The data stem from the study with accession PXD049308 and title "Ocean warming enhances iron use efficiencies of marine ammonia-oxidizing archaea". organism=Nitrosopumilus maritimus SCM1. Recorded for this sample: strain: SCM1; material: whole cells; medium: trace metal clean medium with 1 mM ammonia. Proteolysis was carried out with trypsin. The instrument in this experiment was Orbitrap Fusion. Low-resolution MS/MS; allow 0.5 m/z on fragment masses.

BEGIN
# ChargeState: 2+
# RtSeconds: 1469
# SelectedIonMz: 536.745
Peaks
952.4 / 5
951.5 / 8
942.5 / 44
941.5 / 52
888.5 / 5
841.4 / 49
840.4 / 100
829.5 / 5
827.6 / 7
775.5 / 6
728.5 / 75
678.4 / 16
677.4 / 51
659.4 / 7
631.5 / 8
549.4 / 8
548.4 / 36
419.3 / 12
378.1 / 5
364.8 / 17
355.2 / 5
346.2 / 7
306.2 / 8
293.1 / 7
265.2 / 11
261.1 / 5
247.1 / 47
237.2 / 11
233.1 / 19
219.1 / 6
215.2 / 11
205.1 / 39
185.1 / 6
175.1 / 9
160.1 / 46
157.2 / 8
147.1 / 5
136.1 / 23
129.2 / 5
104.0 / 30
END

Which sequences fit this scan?
MTYEELMR (99%)

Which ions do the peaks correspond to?
136.1 Imm-Y | 157.2 y1-H2O | 175.1 y1 | 205.1 a2 | 215.2 b2-H2O | 233.1 b2 | 306.2 y2 | 378.1 b3-H2O | 419.3 y3 | 548.4 y4 | 549.4 y4 isotope | 659.4 y5-H2O | 677.4 y5 | 678.4 y5 isotope | 840.4 y6 | 841.4 y6 isotope | 941.5 y7

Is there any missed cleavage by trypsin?
No missed cleavages.

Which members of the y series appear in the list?
y1, y2, y3, y4, y5, y6 and y7.

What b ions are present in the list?
b2.